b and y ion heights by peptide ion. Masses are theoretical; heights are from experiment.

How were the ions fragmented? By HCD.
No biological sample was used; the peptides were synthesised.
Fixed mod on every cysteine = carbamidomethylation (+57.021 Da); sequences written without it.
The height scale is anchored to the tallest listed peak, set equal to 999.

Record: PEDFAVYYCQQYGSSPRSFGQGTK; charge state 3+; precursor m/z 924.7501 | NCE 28
(227.103, 203) <b(2)>,(305.182, 59) <y(3)>,(342.130, 569) <b(3)>,(489.198, 159) <b(4)>,(560.235, 407) <b(5)>,(604.805, 80) <y(12) 2+>,(659.304, 248) <b(6)>,(686.336, 61) <y(13) 2+>,(814.395, 108) <y(15) 2+>,(822.367, 97) <b(7)>
(894.410, 394) <y(16) 2+>,(975.942, 460) <y(17) 2+>,(977.516, 52) <y(9)>,(1057.473, 999) <y(18) 2+>,(1064.548, 48) <y(10)>,(1107.008, 417) <y(19) 2+>,(1142.526, 279) <y(20) 2+>,(1208.602, 142) <y(12)>,(1216.060, 201) <y(21) 2+>,(1273.574, 330) <y(22) 2+>
(1338.095, 89) <y(23) 2+>,(1371.665, 72) <y(13)>

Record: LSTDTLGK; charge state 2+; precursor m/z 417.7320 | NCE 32
(147.113, 127) <y(1)>,(201.123, 202) <b(2)>,(204.134, 404) <y(2)>,(267.150, 171) <y(5) 2+>,(317.218, 228) <y(3)>,(317.674, 6) <y(6) 2+>,(418.266, 312) <y(4)>,(518.246, 49) <b(5)>,(533.293, 199) <y(5)>,(634.341, 650) <y(6)>
(721.373, 999) <y(7)>

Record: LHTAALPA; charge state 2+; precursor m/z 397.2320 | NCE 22
(187.108, 999) <y(2)>,(247.640, 1) <b(5) 2+>,(251.150, 39) <b(2)>,(300.192, 17) <y(3)>,(304.182, 8) <b(6) 2+>,(340.690, 1) <y(7) 2+>,(352.198, 16) <b(3)>,(352.708, 23) <b(7) 2+>,(423.235, 14) <b(4)>,(494.272, 224) <b(5)>
(607.356, 646) <b(6)>

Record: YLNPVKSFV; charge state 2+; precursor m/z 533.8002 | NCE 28
(118.086, 273) <y(1)>,(265.155, 70) <y(2)>,(277.155, 999) <b(2)>,(338.705, 140) <y(6) 2+>,(391.198, 326) <b(3)>,(395.727, 64) <y(7) 2+>,(480.282, 378) <y(4)>,(579.350, 53) <y(5)>,(676.403, 723) <y(6)>,(790.446, 436) <y(7)>

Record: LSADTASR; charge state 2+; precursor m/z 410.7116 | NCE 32
(175.119, 514) <y(1)>,(201.123, 247) <b(2)>,(434.236, 416) <y(4)>,(549.263, 415) <y(5)>,(620.300, 875) <y(6)>,(707.332, 999) <y(7)>

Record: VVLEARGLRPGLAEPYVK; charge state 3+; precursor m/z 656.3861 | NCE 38
(147.113, 388) <y(1)>,(199.144, 131) <b(2)>,(246.181, 176) <y(2)>,(497.811, 30) <b(9) 2+>,(506.297, 71) <y(4)>,(631.391, 40) <b(12) 2+>,(666.909, 180) <b(13) 2+>,(668.409, 24) <b(6)>,(731.430, 999) <b(14) 2+>,(779.957, 189) <b(15) 2+>
(861.489, 345) <b(16) 2+>,(911.023, 33) <b(17) 2+>

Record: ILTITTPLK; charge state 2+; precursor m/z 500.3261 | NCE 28
(147.113, 109) <y(1)>,(227.175, 444) <b(2)>,(260.197, 15) <y(2)>,(328.223, 82) <b(3)>,(357.250, 115) <y(3)>,(443.784, 20) <y(8) 2+>,(458.297, 50) <y(4)>,(559.345, 195) <y(5)>,(672.429, 162) <y(6)>,(773.477, 999) <y(7)>
(886.561, 143) <y(8)>

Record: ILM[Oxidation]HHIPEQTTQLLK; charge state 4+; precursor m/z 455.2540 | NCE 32
(147.113, 999) <y(1)>,(187.144, 35) <y(3) 2+>,(227.175, 260) <b(2)>,(260.197, 564) <y(2)>,(324.668, 158) <b(5) 2+>,(373.281, 476) <y(3)>,(381.210, 243) <b(6) 2+>,(429.736, 126) <b(7) 2+>,(494.258, 592) <b(8) 2+>,(501.340, 509) <y(4)>
(558.287, 321) <b(9) 2+>,(602.387, 511) <y(5)>,(608.811, 38) <b(10) 2+>,(648.329, 905) <b(5)>,(703.435, 248) <y(6)>,(723.364, 39) <b(12) 2+>,(761.413, 822) <b(6)>,(987.508, 85) <b(8)>

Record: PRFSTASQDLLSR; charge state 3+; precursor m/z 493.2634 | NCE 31
(175.119, 129) <y(1)>,(244.634, 20) <b(4) 2+>,(244.663, 24) <y(4) 2+>,(254.161, 68) <b(2)>,(262.151, 285) <y(2)>,(295.158, 50) <b(5) 2+>,(330.677, 107) <b(6) 2+>,(366.206, 19) <y(6) 2+>,(374.193, 118) <b(7) 2+>,(375.235, 645) <y(3)>
(409.722, 20) <y(7) 2+>,(438.222, 28) <b(8) 2+>,(488.319, 502) <y(4)>,(495.736, 226) <b(9) 2+>,(539.280, 16) <y(10) 2+>,(552.278, 21) <b(10) 2+>,(589.309, 301) <b(5)>,(603.346, 999) <y(5)>,(660.346, 564) <b(6)>,(690.865, 24) <y(12) 2+>
(731.405, 249) <y(6)>,(747.378, 189) <b(7)>,(818.437, 183) <y(7)>,(875.437, 40) <b(8)>,(889.474, 29) <y(8)>,(990.464, 145) <b(9)>

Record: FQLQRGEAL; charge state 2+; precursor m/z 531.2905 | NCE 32
(132.102, 99) <y(1)>,(203.139, 86) <y(2)>,(276.134, 344) <b(2)>,(337.185, 4) <y(6) 2+>,(337.193, 4) <b(5) 2+>,(365.703, 3) <b(6) 2+>,(389.218, 26) <b(3)>,(393.727, 3) <y(7) 2+>,(430.225, 25) <b(7) 2+>,(457.756, 8) <y(8) 2+>
(465.743, 13) <b(8) 2+>,(545.304, 78) <y(5)>,(673.363, 293) <y(6)>,(730.399, 17) <b(6)>,(786.447, 999) <y(7)>,(859.442, 150) <b(7)>,(914.505, 111) <y(8)>,(930.479, 71) <b(8)>